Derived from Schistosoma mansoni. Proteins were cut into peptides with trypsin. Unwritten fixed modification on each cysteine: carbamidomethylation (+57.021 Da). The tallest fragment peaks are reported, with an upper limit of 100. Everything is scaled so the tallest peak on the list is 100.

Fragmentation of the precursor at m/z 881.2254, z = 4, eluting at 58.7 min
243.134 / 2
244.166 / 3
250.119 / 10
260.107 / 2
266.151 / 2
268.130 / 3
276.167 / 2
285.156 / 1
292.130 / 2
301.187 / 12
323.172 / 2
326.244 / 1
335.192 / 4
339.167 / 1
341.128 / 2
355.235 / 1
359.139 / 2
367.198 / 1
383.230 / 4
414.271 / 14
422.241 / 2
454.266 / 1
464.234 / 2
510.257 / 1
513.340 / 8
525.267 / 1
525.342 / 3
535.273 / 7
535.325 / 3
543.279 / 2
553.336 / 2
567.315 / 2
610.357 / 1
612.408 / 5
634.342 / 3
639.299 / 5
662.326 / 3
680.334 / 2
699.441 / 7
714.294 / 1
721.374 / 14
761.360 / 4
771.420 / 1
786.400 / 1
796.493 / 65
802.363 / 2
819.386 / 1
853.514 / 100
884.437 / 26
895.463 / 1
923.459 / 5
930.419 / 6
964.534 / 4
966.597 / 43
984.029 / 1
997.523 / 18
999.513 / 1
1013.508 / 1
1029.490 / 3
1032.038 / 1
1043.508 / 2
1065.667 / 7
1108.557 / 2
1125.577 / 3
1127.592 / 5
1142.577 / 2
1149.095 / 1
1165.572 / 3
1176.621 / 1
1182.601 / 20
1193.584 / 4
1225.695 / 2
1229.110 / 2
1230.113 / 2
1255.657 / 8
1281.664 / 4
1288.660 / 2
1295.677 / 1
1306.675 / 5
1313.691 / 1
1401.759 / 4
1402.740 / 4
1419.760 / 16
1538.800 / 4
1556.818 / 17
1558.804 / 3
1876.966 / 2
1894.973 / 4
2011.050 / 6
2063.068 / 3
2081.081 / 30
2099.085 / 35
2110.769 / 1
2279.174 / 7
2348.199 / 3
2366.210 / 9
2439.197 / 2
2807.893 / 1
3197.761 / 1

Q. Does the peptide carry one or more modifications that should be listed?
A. Nope.

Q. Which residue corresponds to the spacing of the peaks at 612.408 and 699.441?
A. The gap equals 87.033 and corresponds to serine (S), which has a residue mass of 87.032.

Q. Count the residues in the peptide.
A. Its length is 35 residues.

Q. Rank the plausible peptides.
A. {"ELATGSNIHGNVLIHPTASVSPTCVLGPSVVIGPK": "99%"}

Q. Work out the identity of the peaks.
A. 244.166 is y2; 301.187 is y3; 414.271 is y4; 513.340 is y5; 612.408 is y6; 699.441 is y7; 796.493 is y8; 853.514 is y9; 966.597 is y10; 1065.667 is y11; 1225.695 is y12; 243.134 is b2; 786.400 is b8; 923.459 is b9; 1193.584 is b12; 1306.675 is b13; 1419.760 is b14; 1556.818 is b15; 2099.085 is b21; 1149.095 is b23^2+; 1229.110 is b24^2+; 1288.660 is b13-18; 1401.759 is b14-18; 1402.740 is b14-17; 1538.800 is b15-18; 1894.973 is b19-18; 997.523 is b20-18^2+; 2081.081 is b21-18; 2279.174 is b23-18; 2439.197 is b24-18; 895.463 is a9; 260.107 is internal-CV; 326.244 is internal-VLI; 341.128 is internal-PTC-18; 359.139 is internal-PTC; 383.230 is internal-PSVV; 543.279 is internal-PTASVS; 553.336 is internal-PSVVIG

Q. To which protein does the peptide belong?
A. mannose-1-phosphate guanylyltransferase (A0A3Q0KDS2), residues 247 to 281.

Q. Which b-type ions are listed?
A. b2, b8, b9, b12, b13, b14, b15, b21, b23 and b24.

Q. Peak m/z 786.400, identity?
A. m/z 786.400: b8, the first 8 residues (ELATGSNI), charge 1+.